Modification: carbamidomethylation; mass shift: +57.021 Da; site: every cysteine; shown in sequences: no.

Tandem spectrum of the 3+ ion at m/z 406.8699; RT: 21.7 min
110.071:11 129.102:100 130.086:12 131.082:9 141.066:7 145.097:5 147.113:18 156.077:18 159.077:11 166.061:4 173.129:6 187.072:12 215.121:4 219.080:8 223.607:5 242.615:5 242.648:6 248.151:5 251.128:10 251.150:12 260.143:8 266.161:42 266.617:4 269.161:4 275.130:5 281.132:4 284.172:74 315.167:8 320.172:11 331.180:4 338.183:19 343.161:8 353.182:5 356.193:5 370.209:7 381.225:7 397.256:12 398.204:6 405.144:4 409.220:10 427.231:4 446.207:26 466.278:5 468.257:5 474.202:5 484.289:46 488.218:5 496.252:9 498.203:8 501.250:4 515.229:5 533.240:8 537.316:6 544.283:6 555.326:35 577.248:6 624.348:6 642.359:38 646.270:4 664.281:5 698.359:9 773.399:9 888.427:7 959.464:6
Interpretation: MKADMSASIHK
Confidence: 99%
Elemental formula: C50H87N15O16S2
Precursor mass error: -1.5 ppm
Share of listed intensity explained: 78%
Source protein: Oxidoreductase, YkgE/YkgF-like (SMUL_1318, A0AA86ALB8)
Taxon: Sulfurospirillum multivorans
Measured neutral mass: 1217.588 Da
Peaks accounted for: 110.071 [immonium H], 129.102 [y1-H2O], 130.086 [y1-NH3], 131.082 [int. SA-CO], 141.066 [int. SA-H2O], 147.113 [y1], 159.077 [int. SA], 187.072 [int. AD], 219.080 [int. MS], 223.607 [b4++], 242.648 [y4++], 251.150 [int. IH], 260.143 [b2], 266.161 [y2-H2O], 269.161 [y5-H2O++], 284.172 [y2], 315.167 [int. KAD], 320.172 [int. SIH-H2O], 331.180 [b3], 338.183 [int. SIH], 397.256 [y3], 405.144 [int. ADMS], 409.220 [int. ASIH], 446.207 [b4], 466.278 [y4-H2O], 484.289 [y4], 537.316 [y5-H2O], 544.283 [y10++], 555.326 [y5], 577.248 [b5], 624.348 [y6-H2O], 642.359 [y6], 646.270 [b6-H2O], 664.281 [b6], 773.399 [y7], 888.427 [y8], 959.464 [y9]

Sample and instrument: Species in the dataset: Sulfurospirillum multivorans and Sulfurospirillum cavolei NBRC 109482. Recorded for this sample: material: cells; extract: crude extract, short SDS gel cleanup. Peptides were produced with trypsin as the protease. The peptide ions were fragmented by HCD; the mass spectrometer was Orbitrap Fusion.